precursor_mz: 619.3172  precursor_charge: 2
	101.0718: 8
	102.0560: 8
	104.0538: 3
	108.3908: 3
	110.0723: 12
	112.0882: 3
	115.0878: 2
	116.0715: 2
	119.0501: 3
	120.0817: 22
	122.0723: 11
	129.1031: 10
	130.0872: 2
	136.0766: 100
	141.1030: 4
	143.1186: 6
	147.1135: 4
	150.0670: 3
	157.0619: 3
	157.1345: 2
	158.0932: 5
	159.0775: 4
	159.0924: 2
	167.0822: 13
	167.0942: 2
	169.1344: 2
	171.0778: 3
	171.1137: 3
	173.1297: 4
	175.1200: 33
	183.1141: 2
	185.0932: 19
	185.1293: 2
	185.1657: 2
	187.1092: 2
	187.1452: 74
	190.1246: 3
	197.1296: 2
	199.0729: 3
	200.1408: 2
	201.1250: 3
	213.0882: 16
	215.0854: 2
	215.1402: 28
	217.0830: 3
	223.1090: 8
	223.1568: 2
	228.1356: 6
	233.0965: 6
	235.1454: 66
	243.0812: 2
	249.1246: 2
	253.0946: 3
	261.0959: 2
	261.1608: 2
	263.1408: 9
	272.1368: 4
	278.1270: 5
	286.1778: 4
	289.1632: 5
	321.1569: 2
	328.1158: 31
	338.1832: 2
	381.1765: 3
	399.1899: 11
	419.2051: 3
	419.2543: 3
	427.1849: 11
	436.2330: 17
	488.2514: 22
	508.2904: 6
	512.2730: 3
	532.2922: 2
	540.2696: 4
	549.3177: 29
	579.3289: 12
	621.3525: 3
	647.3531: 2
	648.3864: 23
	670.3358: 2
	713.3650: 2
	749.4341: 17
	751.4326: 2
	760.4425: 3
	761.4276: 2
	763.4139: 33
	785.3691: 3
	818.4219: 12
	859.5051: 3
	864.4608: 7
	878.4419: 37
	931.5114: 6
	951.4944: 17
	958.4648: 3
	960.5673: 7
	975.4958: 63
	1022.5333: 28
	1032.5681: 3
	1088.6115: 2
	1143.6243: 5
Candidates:
#1 YVPDDVLFNR (0.99)
Chemical formula: C57H84N14O17 | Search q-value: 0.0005 | Precursor neutral mass: 1236.620 Da | Stretches of unproven order: Y1-V2
Peak labels:
ion	m/z
immonium R-NH3	112.0882
immonium F	120.0817
immonium Y	136.0766
y(1)-NH3	158.0932
internal-VP-CO	169.1344
y(1)	175.1200
internal-PD-CO	185.0932
internal-VP	197.1296
internal-PD	213.0882
a(2)	235.1454
internal-LF	261.1608
b(2)	263.1408
y(2)-NH3	272.1368
y(2)	289.1632
internal-PDD	328.1158
y(3)-NH3	419.2051
internal-VPDD	427.1849
y(3)	436.2330
y(8)++	488.2514
y(4)-NH3	532.2922
internal-PDDVL	540.2696
y(4)	549.3177
y(5)	648.3864
y(6)	763.4139
y(7)	878.4419
y(8)-NH3	958.4648
y(8)	975.4958
Probable second peptide in the scan: TLASDGIAGLYR/2 at m/z 618.83, with b(2) 215.1402, b(3) 286.1778, y(2) 338.1832, y(4) 508.2904, y(5) 579.3289, y(7) 749.4341, y(8) 864.4608, y(9) 951.4944, y(10) 1022.5333

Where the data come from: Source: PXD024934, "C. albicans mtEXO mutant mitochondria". The sample under study is from Candida albicans. Recorded for this sample: material: isolated mitochondria; extract: FASP trypsin digest. Proteolysis was carried out with trypsin. Spectra were recorded on LTQ Orbitrap Elite using HCD fragmentation.